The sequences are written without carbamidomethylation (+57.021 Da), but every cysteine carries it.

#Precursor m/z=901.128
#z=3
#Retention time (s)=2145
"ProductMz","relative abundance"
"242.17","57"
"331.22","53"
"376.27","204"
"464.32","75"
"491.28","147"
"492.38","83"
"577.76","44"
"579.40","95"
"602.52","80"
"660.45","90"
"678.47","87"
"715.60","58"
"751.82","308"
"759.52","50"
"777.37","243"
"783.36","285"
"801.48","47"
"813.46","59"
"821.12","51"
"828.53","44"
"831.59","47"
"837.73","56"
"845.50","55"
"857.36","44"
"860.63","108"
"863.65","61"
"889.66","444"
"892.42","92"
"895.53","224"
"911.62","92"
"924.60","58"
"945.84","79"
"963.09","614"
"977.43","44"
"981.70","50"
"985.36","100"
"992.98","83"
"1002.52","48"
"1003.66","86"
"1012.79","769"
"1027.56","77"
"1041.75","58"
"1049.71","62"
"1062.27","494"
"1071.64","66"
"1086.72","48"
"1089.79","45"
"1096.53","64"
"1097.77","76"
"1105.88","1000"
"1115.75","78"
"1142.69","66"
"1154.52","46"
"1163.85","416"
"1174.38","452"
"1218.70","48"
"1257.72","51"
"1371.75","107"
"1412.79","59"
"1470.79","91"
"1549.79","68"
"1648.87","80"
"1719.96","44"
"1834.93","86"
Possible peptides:
#1 IGAIHSVVFGGFSPEALSGRIDDGGSR (90%)
Theoretical neutral mass: 2700.3620 Da
Matched intensity: 66%
Measured neutral mass: 2700.362 Da
Residues the ladder does not order: I1-A3, G11-S13, P14-E15, A16-D22, G24-R27
Peak annotations: y4+ (376.27), y5+ (491.28), y12++ (602.52), y14++ (715.60), y18++ (889.66), y19++ (963.09), y20++ (1012.79), y21++ (1062.27), y22++ (1105.88), y23++ (1174.38), y23+++ (783.36), b3+ (242.17), b6+ (579.40), b7+ (678.47), b9+ (924.60), b10+ (981.70), b23++ (1163.85), y10-NH3+ (1002.52), y14-NH3+ (1412.79), y20-H2O++ (1003.66), b7-H2O+ (660.45), a5+ (464.32), a15+ (1470.79), precursor-H2O+++ (895.53)

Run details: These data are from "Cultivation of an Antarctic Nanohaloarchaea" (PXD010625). Digestion enzyme: trypsin. Data acquired on Orbitrap Fusion Lumos. Fragments were measured at unit resolution, so match them within 0.5 m/z.